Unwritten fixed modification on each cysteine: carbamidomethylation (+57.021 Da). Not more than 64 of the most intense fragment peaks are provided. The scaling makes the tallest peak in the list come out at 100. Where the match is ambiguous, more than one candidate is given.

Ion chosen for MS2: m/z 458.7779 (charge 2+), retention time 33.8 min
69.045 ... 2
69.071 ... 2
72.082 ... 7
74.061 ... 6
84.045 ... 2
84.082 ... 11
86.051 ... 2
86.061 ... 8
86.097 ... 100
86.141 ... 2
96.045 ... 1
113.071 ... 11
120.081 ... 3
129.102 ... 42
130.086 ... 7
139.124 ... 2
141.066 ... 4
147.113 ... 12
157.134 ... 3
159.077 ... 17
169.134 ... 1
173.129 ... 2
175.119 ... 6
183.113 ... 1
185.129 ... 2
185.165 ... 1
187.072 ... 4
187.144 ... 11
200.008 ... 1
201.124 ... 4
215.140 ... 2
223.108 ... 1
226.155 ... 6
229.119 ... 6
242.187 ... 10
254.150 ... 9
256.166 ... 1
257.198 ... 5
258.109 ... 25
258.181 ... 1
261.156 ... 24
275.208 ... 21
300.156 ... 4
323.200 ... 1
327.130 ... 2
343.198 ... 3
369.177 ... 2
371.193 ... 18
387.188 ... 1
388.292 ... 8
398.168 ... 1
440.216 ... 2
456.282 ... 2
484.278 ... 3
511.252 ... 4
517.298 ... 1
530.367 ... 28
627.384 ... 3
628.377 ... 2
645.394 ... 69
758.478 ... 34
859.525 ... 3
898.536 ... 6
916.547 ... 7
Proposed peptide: GTIDAALKK (99%)
Elemental formula: C40H73N11O13
Protein: Flagellin (flaB, A0A0B7GSK7)
Residues: 201-209
Neutral mass: 915.541 Da
Order not fixed by the main ion series: none
Peak annotations:
69.045 ... 2 (?)
69.071 ... 2 (?)
72.082 ... 7 (?)
74.061 ... 6 (Imm-T)
84.045 ... 2 (?)
84.082 ... 11 (Imm-K-17)
86.051 ... 2 (?)
86.061 ... 8 (?)
86.097 ... 100 (Imm-L/I)
86.141 ... 2 (?)
96.045 ... 1 (?)
113.071 ... 11 (?)
120.081 ... 3 (?)
129.102 ... 42 (y1-18)
130.086 ... 7 (y1-17)
139.124 ... 2 (?)
141.066 ... 4 (b2-18)
147.113 ... 12 (y1)
157.134 ... 3 (internal AL-28)
159.077 ... 17 (b2)
169.134 ... 1 (?)
173.129 ... 2 (?)
175.119 ... 6 (?)
183.113 ... 1 (?)
185.129 ... 2 (internal AL)
185.165 ... 1 (?)
187.072 ... 4 (internal DA)
187.144 ... 11 (internal TI-28)
200.008 ... 1 (?)
201.124 ... 4 (internal ID-28)
215.140 ... 2 (internal TI)
223.108 ... 1 (?)
226.155 ... 6 (?)
229.119 ... 6 (internal ID)
242.187 ... 10 (internal LK)
254.150 ... 9 (b3-18)
256.166 ... 1 (internal AAL)
257.198 ... 5 (y2-18)
258.109 ... 25 (internal DAA)
258.181 ... 1 (y2-17)
261.156 ... 24 (?)
275.208 ... 21 (y2)
300.156 ... 4 (internal IDA)
323.200 ... 1 (y6^2)
327.130 ... 2 (?)
343.198 ... 3 (?)
369.177 ... 2 (b4-18)
371.193 ... 18 (internal IDAA)
387.188 ... 1 (b4)
388.292 ... 8 (y3)
398.168 ... 1 (?)
440.216 ... 2 (b5-18)
456.282 ... 2 (?)
484.278 ... 3 (?)
511.252 ... 4 (b6-18)
517.298 ... 1 (?)
530.367 ... 28 (y5)
627.384 ... 3 (y6-18)
628.377 ... 2 (?)
645.394 ... 69 (y6)
758.478 ... 34 (y7)
859.525 ... 3 (y8)
898.536 ... 6 (?)
916.547 ... 7 (parent)

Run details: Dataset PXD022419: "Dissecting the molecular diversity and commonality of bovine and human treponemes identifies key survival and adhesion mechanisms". The sample: organism: Treponema phagedenis; material: cell pellet. Digestion: trypsin. These spectra were measured on Q Exactive.